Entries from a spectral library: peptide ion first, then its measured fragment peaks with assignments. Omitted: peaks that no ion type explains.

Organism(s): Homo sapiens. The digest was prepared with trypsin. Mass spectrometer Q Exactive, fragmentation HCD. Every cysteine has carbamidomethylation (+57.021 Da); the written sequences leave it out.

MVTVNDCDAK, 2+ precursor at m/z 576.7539
922.393 | 55 = y(8)
821.342 | 15 = y(7)
722.273 | 39 = y(6)
608.234 | 11 = y(5)
505.133 | 11 = internal NDCD
493.206 | 16 = y(4)
231.116 | 26 = b(2)
218.149 | 13 = y(2)
203.121 | 100 = a(2)
201.123 | 19 = y(2)-NH3
147.112 | 39 = y(1)
130.086 | 28 = y(1)-NH3
129.102 | 46 = y(1)-H2O
Match probability: 0.99

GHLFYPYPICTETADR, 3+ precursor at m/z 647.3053
1062.485 | 59 = y(9)
965.435 | 28 = y(8)
878.414 | 45 = b(7)
852.349 | 100 = y(7)
850.421 | 10 = a(7)
715.355 | 19 = b(6)
692.320 | 33 = y(6)
618.303 | 90 = b(5)
591.269 | 17 = y(5)
590.308 | 18 = a(5)
531.748 | 15 = y(9)²⁺
462.230 | 26 = y(4)
455.243 | 20 = b(4)
358.182 | 29 = b(6)²⁺
308.172 | 27 = b(3)
251.150 | 16 = internal HL
223.155 | 12 = internal HL-CO
211.144 | 14 = internal PI
195.088 | 25 = b(2)
183.149 | 46 = internal PI-CO
181.097 | 10 = y(3)²⁺
175.119 | 49 = y(1)
136.076 | 48 = imm(Y)
120.081 | 11 = imm(F)
Match probability: 0.99